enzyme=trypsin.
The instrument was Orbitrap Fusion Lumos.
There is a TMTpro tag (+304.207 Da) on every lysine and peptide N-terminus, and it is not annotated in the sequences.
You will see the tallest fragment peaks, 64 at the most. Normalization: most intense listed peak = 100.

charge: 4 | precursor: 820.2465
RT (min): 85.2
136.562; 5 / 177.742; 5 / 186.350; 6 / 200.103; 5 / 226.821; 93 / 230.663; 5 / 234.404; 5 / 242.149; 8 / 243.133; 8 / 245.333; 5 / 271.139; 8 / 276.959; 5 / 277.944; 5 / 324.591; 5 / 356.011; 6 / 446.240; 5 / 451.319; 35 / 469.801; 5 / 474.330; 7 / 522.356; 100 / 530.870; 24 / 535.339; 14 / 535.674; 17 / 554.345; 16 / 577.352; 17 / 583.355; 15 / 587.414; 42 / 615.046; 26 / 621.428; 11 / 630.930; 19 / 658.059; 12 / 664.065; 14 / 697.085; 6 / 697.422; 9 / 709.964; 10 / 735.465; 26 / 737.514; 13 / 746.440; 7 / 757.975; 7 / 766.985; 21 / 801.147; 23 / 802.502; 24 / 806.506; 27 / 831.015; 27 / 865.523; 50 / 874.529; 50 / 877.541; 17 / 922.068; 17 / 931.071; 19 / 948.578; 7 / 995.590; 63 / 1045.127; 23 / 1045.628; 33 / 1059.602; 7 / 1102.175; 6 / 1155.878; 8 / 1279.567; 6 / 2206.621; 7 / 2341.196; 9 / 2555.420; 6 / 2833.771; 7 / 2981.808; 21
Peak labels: 451.319 y1+ +K | 522.356 y2+ +A | 621.428 y3+ +V | 735.465 y4+ +N | 806.506 y5+ +A | 877.541 y6+ +A | 948.578 y7+ +A | 737.514 b1+ +K | 474.330 b3++ +PL | 530.870 b4++ +I | 587.414 b5++ +I | 630.930 b6++ +S | 709.964 b8++ +GT | 766.985 b9++ +N | 802.502 b10++ +A | 831.015 b11++ +G | 874.529 b12++ +S | 931.071 b13++ +L | 995.590 b14++ +E | 1045.127 b15++ +V | 1059.602 y8-NH3+ | 757.975 b9-H2O++ | 865.523 b12-H2O++ | 922.068 b13-H2O++ | 200.103 internal-QA | 242.149 internal-IQ | 243.133 internal-LE | 271.139 internal-QAA | 1045.628 b15++ isotope
Proposed sequence: KPLIISGTNAGSLEVIQAAANVAK (99%)
Modifications: only the fixed ones; Mass error: -0.7 ppm; Intensity explained: 64%; Neutral mass: 3276.957 Da; Residues whose order the peaks leave open: P2-L3, G7-T8, I16-Q17